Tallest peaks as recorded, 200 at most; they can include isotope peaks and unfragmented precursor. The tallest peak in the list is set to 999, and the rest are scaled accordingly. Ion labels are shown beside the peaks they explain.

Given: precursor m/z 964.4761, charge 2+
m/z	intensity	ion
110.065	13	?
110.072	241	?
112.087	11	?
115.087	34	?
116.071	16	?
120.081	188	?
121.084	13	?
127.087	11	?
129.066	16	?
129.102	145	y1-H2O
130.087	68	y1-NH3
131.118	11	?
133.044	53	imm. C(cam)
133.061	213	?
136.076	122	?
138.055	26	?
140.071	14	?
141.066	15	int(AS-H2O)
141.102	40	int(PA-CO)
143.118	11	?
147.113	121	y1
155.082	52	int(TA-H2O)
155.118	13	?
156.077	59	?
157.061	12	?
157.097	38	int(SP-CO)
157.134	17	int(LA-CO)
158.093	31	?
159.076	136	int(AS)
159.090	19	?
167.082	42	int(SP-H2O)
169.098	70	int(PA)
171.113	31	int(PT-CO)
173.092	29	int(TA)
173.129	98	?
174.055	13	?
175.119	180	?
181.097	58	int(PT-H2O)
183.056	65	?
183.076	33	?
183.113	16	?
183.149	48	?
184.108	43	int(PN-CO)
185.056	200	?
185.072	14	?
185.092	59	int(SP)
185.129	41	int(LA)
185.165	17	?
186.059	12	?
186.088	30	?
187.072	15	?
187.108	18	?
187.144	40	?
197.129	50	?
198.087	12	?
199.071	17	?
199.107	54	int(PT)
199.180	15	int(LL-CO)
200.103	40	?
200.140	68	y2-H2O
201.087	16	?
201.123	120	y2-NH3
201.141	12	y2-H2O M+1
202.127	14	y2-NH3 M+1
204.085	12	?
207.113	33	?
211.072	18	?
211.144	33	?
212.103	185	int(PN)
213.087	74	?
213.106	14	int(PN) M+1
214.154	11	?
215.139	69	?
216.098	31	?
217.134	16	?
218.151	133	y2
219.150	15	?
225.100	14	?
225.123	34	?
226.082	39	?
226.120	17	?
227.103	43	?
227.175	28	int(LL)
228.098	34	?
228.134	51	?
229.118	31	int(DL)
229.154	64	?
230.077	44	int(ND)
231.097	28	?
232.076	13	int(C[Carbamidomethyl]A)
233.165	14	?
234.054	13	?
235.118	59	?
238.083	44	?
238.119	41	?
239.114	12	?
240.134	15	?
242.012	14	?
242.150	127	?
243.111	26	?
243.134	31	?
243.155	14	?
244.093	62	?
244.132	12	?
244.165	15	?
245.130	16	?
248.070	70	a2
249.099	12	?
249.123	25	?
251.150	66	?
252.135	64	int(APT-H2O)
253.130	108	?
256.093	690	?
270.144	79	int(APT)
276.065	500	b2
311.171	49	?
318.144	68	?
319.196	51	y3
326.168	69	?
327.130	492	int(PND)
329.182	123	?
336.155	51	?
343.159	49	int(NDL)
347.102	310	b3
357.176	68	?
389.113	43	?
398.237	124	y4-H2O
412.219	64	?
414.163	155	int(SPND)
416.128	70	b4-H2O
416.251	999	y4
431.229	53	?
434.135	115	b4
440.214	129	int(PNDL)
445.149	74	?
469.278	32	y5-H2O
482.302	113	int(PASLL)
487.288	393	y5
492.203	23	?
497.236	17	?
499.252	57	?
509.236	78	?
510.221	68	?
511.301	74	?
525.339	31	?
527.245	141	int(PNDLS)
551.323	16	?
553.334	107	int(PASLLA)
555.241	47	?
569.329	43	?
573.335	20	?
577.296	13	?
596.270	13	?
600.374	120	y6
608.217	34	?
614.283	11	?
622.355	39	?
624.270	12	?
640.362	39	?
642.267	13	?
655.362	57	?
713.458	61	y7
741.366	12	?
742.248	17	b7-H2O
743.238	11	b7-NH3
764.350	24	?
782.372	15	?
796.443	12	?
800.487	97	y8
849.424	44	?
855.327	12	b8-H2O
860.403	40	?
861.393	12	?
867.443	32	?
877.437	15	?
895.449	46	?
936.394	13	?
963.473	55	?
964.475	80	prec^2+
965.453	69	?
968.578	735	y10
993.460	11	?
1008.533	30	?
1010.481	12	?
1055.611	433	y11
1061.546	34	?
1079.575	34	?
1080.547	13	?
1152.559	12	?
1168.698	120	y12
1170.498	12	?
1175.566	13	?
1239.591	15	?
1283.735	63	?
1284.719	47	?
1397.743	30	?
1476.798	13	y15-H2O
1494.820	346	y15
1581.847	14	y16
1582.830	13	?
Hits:
  DC[Carbamidomethyl]ASPNDLSPASLLAPTAK - 99%
Precursor mass error: +1.0 ppm
Share of listed intensity explained: 56%
Cleavages seen: 14 of 18
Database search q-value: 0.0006
Order not fixed by the main ion series: D1-C2, P5-D7, P10-A11

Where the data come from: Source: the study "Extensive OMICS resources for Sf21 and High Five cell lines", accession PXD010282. Organisms in this study: Spodoptera frugiperda and Trichoplusia ni. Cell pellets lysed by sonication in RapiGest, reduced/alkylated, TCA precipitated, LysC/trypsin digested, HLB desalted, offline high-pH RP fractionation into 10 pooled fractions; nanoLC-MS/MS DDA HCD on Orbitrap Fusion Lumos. Experimental condition: strain: Sf21; material: cells; extract: tryptic peptides, high pH reversed-phase prefractionated; method: MaxQuant Andromeda peak list, HCD FTMS. Protein cleavage by trypsin. Where isotope peaks gave a fragment's charge, it was converted to its singly charged m/z.